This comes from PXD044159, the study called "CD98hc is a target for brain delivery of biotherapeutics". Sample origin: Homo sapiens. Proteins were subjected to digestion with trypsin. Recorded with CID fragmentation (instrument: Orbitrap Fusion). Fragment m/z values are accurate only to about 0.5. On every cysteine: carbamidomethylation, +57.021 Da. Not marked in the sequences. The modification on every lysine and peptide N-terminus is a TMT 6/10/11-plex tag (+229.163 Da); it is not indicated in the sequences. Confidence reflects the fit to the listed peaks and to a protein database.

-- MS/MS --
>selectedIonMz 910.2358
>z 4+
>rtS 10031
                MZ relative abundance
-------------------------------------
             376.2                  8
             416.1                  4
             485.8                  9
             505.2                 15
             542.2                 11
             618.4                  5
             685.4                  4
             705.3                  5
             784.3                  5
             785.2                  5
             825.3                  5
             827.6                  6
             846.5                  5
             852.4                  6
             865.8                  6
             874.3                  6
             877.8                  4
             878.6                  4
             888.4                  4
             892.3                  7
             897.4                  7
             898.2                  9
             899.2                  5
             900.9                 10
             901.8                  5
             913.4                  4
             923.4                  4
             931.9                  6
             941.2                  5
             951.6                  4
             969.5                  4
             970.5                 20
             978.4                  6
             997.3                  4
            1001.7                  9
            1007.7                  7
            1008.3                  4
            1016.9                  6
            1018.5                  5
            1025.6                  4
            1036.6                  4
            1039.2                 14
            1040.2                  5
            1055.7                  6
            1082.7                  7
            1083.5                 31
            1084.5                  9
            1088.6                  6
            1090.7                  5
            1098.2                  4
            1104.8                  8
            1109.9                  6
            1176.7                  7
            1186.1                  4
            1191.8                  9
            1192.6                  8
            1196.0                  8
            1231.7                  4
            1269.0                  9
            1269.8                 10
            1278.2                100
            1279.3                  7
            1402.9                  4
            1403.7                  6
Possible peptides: {"VLENVEGLPSPGSQAAEDLQQDINAQSLEK": "90%"}
Elemental formula: C150[13C]8H259N39[15N]2O56; Calculated mass: 3636.8888 Da; Error: +6.9 ppm; Bonds covered: 12 of 29; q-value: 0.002; From protein: Phosphatidylinositol 3,4,5-trisphosphate-dependent Rac exchanger 1 protein (PREX1, Q8TCU6); Species: Homo sapiens; Neutral mass: 3636.914 Da
Peaks accounted for: y1 = 376.2; b7++ = 485.8; y2 = 505.2; b8++ = 542.2; y3 = 618.4; b4 = 685.4; y4 = 705.3; b5 = 784.3; b6 = 913.4; b7 = 970.5; y16++ = 1001.7; y7 = 1018.5; b8 = 1083.5; b8 13C = 1084.5; y20++ = 1186.1; y22++ = 1278.2